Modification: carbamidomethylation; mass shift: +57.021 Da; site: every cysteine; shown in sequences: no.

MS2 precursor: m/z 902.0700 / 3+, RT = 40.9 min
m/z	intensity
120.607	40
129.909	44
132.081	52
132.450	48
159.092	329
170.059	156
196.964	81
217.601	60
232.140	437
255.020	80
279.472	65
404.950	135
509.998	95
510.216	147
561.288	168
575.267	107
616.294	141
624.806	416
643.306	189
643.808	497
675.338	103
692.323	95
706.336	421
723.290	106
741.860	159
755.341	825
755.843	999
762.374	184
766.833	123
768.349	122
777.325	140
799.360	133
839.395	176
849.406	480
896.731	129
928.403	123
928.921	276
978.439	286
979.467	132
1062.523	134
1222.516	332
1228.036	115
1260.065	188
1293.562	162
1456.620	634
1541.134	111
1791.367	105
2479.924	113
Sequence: WPENKEDHLVYADEESSNITDGR (confidence 0.99)
Modified residues: none | Chemical formula: C115H170N32O44 | Calculated monoisotopic mass: 2703.2049 Da | Precursor mass error: -6.2 ppm | Observed mass: 2703.188 Da | Residues whose order the peaks leave open: W1-L9, I19-D21, G22-R23
Peaks accounted for:
mz,ion
159.092,imm(W)
232.140,y2
510.216,b8-17^2
561.288,y5
575.267,b9^2
616.294,b10-17^2
624.806,b10^2
675.338,y6
706.336,b11^2
741.860,b12^2
762.374,y7
799.360,b13^2
849.406,y8
928.403,b15^2
978.439,y9
1222.516,y11
1228.036,b21-18^2
1293.562,y12
1456.620,y13

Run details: Sample source (organism): Homo sapiens. The digestion used trypsin. For these spectra the fragmentation method was HCD.